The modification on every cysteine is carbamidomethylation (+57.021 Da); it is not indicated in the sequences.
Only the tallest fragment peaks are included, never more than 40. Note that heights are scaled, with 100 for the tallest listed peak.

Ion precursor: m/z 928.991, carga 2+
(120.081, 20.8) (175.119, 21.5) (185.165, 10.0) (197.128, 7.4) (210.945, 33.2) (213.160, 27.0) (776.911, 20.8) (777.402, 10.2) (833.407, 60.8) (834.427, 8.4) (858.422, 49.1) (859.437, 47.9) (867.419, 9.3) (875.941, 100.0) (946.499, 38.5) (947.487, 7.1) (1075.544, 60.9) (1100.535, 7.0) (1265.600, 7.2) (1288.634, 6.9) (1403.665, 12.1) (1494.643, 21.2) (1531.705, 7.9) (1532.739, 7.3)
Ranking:
#1 VIIQDNVEIGANTTVDR 99%
Modified residues: none; Monoisotopic mass: 1855.9640 Da; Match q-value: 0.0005; Organism: Brucella abortus; Precursor neutral mass: 1855.967 Da
Interpreted peaks:
175.119 → y1
833.407 → y8
946.499 → y9
1075.544 → y10
1288.634 → y12
1403.665 → y13
1531.705 → y14
213.160 → b2
185.165 → a2

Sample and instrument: Derived from Brucella abortus. Cells were washed, sonicated in lysis buffer, then proteins were reduced, alkylated and trypsin-digested in solution. Nano-LC C18, 195 min gradient, Q Exactive HF, data-dependent top-15 HCD, label-free quantification with Proteome Discoverer/SEQUEST. Conditions of this sample: strain: 104-M; material: cells. enzyme=trypsin.